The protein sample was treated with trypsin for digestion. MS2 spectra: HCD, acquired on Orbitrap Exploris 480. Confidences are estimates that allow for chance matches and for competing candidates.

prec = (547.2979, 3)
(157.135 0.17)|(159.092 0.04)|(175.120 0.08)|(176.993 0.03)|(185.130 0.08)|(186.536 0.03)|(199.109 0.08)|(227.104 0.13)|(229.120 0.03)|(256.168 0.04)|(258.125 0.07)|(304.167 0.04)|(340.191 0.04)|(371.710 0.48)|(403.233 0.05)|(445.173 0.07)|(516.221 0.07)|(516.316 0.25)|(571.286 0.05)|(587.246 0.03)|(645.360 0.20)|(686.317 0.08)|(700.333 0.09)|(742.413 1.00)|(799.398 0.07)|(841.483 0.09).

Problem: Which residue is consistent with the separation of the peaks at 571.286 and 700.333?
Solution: The gap comes to 129.047. The residue that fits is glutamate (E), residue mass 129.043.

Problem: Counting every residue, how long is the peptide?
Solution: Its length is 14 residues.

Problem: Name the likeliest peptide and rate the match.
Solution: AIAWEEVVPEIVER - 0.99

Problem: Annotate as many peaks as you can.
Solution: 742.413 is y6, 371.710 is y6++, 516.316 is y4, 645.360 is y5, 157.135 is a2, 227.104 is internal-PE, 841.483 is y7, 700.333 is b6, 199.109 is internal-PE-CO, 185.130 is b2, 175.120 is y1, 445.173 is internal-WEE, 799.398 is b7, 258.125 is internal-AW, 403.233 is y3, 571.286 is b5, 256.168 is b3, 159.092 is imm(W), 340.191 is internal-PEI, 229.120 is internal-EV

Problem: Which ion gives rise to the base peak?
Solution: The ion y6 gives the peak at m/z 742.413; it corresponds to the last 6 residues (PEIVER), charge 1+.

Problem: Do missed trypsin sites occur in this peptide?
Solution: No missed sites.